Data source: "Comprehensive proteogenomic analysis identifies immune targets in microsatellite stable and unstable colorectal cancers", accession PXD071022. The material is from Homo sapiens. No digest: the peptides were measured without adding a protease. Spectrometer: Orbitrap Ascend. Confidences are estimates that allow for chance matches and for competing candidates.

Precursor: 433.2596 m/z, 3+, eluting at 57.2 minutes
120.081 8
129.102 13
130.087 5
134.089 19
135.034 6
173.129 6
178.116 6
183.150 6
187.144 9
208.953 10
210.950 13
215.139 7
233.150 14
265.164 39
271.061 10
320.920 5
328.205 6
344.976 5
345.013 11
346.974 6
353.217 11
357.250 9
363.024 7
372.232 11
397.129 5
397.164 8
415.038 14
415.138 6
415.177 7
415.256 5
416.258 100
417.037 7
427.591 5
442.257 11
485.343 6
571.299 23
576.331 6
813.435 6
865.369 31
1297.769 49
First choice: RWVELEKPLK
Estimated confidence: high, 90%
Could also be: none
Modified residues: none
Bond coverage: 5 of 9
Stretches of unproven order: R1-V3, L5-E6, P8-L9
Peaks accounted for: [(129.10, "y1-H2O"), (130.09, "y1-NH3"), (357.25, "y3"), (427.59, "prec-NH3 3+"), (442.26, "b3"), (485.34, "y4"), (571.30, "b4"), (576.33, "b9 2+"), (813.44, "b6"), (1297.77, "prec")]